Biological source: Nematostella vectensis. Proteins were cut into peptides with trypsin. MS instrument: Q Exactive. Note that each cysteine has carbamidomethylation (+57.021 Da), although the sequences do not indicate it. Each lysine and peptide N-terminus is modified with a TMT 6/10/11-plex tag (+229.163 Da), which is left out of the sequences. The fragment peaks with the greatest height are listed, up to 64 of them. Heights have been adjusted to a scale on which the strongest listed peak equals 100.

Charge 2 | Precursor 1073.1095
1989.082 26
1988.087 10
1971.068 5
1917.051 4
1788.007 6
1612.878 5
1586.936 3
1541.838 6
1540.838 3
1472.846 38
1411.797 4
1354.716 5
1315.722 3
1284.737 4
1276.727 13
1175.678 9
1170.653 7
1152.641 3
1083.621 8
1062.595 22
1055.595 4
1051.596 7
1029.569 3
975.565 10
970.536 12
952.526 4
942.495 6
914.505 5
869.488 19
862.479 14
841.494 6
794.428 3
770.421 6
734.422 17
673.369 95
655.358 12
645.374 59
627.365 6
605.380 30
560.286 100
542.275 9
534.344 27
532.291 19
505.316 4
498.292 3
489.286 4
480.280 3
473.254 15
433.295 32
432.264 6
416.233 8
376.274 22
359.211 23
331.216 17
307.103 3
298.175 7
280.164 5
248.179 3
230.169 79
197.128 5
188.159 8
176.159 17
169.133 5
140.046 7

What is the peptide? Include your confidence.
EGGSIPVTLSLQEATGK, 99%

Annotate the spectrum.
169.133 is internal PV-CO, 197.128 is internal PV, 230.169 is tag ion, 280.164 is internal SIP-H2O, 298.175 is internal SIP, 331.216 is a1+, 359.211 is b1+, 376.274 is y1+, 416.233 is b2+, 433.295 is y2+, 473.254 is b3+, 498.292 is internal PVTLS, 532.291 is a4+, 534.344 is y3+, 542.275 is b4-H2O+, 560.286 is b4+, 605.380 is y4+, 645.374 is a5+, 655.358 is b5-H2O+, 673.369 is b5+, 734.422 is y5+, 770.421 is b6+, 841.494 is a7+, 862.479 is y6+, 869.488 is b7+, 952.526 is b8-H2O+, 970.536 is b8+, 975.565 is y7+, 1062.595 is y8+, 1083.621 is b9+, 1152.641 is b10-H2O+, 1170.653 is b10+, 1175.678 is y9+, 1276.727 is y10+, 1411.797 is b12+, 1472.846 is y12+, 1540.838 is b13+

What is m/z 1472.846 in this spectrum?
Identity of m/z 1472.846: y12+ - the last 12 residues (PVTLSLQEATGK), charge 1+.

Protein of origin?
Peptidase M20 dimerisation domain-containing protein (NEMVEDRAFT_v1g183701, A7RZC0), residues 416 to 432.

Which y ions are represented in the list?
y1, y2, y3, y4, y5, y6, y7, y8, y9, y10 and y12.